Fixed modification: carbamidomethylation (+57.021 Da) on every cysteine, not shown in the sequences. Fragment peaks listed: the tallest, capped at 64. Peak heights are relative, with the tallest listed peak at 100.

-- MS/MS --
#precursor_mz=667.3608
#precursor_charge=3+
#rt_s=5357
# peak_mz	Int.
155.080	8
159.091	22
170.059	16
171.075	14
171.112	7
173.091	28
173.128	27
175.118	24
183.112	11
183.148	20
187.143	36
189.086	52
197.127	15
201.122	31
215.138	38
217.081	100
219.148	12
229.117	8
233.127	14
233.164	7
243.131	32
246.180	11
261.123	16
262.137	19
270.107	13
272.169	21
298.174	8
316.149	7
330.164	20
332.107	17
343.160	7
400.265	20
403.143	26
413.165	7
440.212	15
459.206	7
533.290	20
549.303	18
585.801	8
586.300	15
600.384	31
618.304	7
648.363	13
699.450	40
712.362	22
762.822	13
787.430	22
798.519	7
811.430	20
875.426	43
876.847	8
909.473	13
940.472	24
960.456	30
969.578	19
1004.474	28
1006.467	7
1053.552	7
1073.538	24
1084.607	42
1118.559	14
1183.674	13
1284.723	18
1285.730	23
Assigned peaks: y1 175.118, y2 272.169, y3 400.265, y5 600.384, y6 699.450, y7 798.519, y9 969.578, y10 1084.607, y11 1183.674, y12 1284.723, b2 173.091, b4 403.143, b2-H2O 155.080, b3-H2O 270.107, int(DVT) 316.149, int(TDD) 332.107, y12 isotope 1285.730
Rank 1: ATDDVTITVDGNVVTVKPR - 0.99
Modified residues: none; Chemical formula: C85H146N24O31; Monoisotopic mass: 1999.0586 Da; Precursor error: +1.0 ppm; Share of listed intensity explained: 28%; Bonds covered: 12 of 18; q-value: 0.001; Neutral mass: 1999.061 Da

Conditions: Protease for the digest: trypsin. Acquired on Q Exactive.